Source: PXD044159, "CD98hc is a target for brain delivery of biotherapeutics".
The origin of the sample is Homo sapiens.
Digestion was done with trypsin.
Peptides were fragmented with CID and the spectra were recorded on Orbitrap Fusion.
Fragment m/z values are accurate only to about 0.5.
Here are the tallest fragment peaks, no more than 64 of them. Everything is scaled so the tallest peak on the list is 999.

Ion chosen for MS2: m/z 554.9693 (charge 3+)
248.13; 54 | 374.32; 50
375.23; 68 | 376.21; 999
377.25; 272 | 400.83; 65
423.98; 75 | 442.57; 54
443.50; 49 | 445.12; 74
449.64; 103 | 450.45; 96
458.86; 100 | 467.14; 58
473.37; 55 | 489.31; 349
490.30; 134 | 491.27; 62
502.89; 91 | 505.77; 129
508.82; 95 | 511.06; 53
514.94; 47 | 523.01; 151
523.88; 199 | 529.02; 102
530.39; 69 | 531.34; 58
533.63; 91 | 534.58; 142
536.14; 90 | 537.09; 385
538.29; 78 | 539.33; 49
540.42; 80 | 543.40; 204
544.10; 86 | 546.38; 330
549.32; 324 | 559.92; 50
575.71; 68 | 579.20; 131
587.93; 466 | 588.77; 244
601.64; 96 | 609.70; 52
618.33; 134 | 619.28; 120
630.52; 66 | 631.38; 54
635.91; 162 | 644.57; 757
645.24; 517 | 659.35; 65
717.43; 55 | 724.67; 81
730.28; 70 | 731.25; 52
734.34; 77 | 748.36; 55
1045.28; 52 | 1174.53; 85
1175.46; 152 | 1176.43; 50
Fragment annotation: y4^2 374.32, y1 376.21, y1 13C 377.25, b9-H2O^2 449.64, b9^2 458.86, y6^2 467.14, y2 489.31, y2 13C 490.30, y7^2 502.89, b5-NH3 529.02, b5 546.38, precursor-H2O^3 549.32, b11^2 587.93, y3 618.33, b12^2 644.57, b6 659.35, b7 730.28, b10 1045.28, b11 1174.53
Sequences that fit: {"MVNSNLASVEELK(+229.16)": 0.99}
Molecular formula: C68[13C]4H124N17[15N]O24S | Theoretical neutral mass: 1661.8861 Da | Precursor error: -0.0 ppm | Cleavages seen: 7 of 12 | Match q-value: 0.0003 | Source protein: Pyruvate dehydrogenase E1 component subunit alpha, somatic form, mitochondrial (PDHA1, P08559) | Residues: 324-336 | Observed mass: 1661.886 Da | Residues whose order the peaks leave open: M1-N5, S8-V9